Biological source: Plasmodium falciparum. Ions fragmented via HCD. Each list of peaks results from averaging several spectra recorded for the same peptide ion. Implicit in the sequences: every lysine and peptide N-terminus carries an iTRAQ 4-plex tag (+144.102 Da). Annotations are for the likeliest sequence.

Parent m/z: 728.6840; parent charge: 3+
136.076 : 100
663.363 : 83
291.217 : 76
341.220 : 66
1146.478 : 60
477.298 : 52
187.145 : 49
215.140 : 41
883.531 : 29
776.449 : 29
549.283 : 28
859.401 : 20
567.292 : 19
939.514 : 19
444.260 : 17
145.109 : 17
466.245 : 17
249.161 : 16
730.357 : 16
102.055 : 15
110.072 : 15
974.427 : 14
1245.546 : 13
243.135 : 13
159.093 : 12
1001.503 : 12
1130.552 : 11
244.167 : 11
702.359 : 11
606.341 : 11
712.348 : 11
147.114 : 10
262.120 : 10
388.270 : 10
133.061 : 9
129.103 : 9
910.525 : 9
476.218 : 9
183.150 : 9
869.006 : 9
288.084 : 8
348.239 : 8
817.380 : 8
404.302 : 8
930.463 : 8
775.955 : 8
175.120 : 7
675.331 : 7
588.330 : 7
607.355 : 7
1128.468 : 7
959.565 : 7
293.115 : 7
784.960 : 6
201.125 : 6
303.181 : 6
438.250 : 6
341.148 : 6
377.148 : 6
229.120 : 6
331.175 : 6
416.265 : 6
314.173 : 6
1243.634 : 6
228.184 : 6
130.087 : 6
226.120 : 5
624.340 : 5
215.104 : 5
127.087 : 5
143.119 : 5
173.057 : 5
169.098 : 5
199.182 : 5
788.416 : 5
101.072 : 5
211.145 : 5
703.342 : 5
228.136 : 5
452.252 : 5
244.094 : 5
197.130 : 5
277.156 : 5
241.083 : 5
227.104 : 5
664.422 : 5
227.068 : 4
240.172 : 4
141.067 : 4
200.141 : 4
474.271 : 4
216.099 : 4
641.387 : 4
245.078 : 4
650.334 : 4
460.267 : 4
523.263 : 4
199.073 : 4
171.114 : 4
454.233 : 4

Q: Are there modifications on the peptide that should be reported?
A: No modifications to list.

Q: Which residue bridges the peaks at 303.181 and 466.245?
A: Gap of 163.064 observed, consistent with residue mass 163.063 for tyrosine (Y).

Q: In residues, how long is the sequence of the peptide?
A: Peptide length = 16 residues.

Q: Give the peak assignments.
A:
291.217	y1
477.298	y2
606.341	y3
663.363	y4
776.449	y5
939.514	y6
303.181	b2
466.245	b3
567.292	b4
730.357	b5
859.401	b6
974.427	b7
1146.478	b9
1245.546	b10
460.267	y2-NH3
588.330	y3-H2O
549.283	b4-H2O
712.348	b5-H2O
1128.468	b9-H2O
438.250	a3
702.359	a5
143.119	IG-CO internal
171.114	IG internal
173.057	DG internal
215.104	DV internal
227.068	ED-H2O internal
245.078	ED internal
249.161	YI-CO internal
277.156	YI internal
288.084	DGD internal
293.115	YE internal
102.055	imm(E)
136.076	imm(Y)
159.093	imm(W)
145.109	tag ion

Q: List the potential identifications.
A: GTYTYEDGDVYIGEWK
Chance of being right: 0.99

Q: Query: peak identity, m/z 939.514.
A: That's y6 at m/z 939.514, in other words the last 6 residues (YIGEWK), charge 1+.